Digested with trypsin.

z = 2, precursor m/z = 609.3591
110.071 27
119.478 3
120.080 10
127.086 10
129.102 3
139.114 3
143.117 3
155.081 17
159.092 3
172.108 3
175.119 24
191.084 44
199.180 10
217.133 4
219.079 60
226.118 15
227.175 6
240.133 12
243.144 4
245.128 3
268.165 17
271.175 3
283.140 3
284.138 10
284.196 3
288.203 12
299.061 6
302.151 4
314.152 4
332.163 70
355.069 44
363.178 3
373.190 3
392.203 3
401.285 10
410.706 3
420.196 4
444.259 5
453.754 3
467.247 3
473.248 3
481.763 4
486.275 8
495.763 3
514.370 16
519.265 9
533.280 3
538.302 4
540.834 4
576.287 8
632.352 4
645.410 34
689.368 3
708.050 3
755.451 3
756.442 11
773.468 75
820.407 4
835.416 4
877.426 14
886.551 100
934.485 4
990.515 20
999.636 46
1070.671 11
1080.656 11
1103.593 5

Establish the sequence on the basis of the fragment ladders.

For the precursor at m/z 609.3591 in charge state 2+, the neutral mass is 1216.704 Da.

y series read C-terminus first; origin at water plus a proton (19.018):
y1 175.119: +156.101 = R
y2 288.203: +113.084 = L/I
y3 401.285: +113.082 = L/I
y4 514.370: +113.085 = L/I
y5 645.410: +131.040 = M
y6 773.468: +128.058 = Q
y7 886.551: +113.083 = L/I
y8 999.636: +113.085 = L/I
y9 1070.671: +71.035 = A
What remains between the final y ion and the whole peptide (MH+)? 147.04 = M(+15.99)

The b series goes from the N-terminus, and its starting value is a proton (1.007):
b2 219.079: +218.072 = a gap consistent with A + M(+15.99), or M + S
b3 332.163: +113.084 = L/I

So the match is M(ox)ALLQMLLIR, and its mass works out to 1216.704 Da. Telling L from I takes more than these masses.

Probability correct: 99%
Annotated peaks: 175.119 is y1; 288.203 is y2; 401.285 is y3; 514.370 is y4; 645.410 is y5; 773.468 is y6; 886.551 is y7; 999.636 is y8; 1070.671 is y9; 219.079 is b2; 332.163 is b3; 271.175 is y2-NH3; 756.442 is y6-NH3; 155.081 is b2-CH4SO; 268.165 is b3-CH4SO; 314.152 is b3-H2O; 191.084 is a2; 199.180 is internal-LL-CO; 227.175 is internal-LL; 373.190 is internal-LQM; 486.275 is internal-LLQM